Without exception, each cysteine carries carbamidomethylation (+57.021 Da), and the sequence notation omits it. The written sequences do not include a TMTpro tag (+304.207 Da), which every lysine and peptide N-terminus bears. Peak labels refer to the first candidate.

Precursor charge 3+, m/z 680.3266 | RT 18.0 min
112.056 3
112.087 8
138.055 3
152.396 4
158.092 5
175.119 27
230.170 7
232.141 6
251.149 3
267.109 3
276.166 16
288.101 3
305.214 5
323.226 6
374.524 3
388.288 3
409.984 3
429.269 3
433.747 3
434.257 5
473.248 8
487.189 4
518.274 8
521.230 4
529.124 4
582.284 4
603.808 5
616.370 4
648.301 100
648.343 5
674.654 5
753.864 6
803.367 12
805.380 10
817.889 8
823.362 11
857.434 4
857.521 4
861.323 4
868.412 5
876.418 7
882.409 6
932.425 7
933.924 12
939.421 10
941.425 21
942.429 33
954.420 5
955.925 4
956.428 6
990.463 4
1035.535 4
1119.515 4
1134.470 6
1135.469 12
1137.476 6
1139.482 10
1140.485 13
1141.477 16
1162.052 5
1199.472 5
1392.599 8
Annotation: 112.087 [imm(R-NH3)], 158.092 [y1-NH3], 175.119 [y1], 276.166 [y2], 305.214 [intact tag], 434.257 [b1], 582.284 [b8^2+], 674.654 [parent-NH3^3+], 753.864 [b12^2+], 803.367 [y15^2+], 805.380 [y7], 817.889 [b13^2+], 876.418 [y8], 882.409 [b14^2+], 990.463 [y9], 1392.599 [y13]
Top candidate: EGRGESENAGTNQETR, 0.99
Modified residues: only the fixed ones
Calculated mass: 2037.9636 Da
Mass error: -2.8 ppm
From protein: Serine/arginine-rich splicing factor 4 (SRSF4, Q08170)
Position in protein: 426-441
Protein's organism: Homo sapiens
Precursor neutral mass: 2037.958 Da

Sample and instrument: Species: Homo sapiens. The proteins underwent trypsin digestion. Mass spectrometer Orbitrap Exploris 480, fragmentation HCD.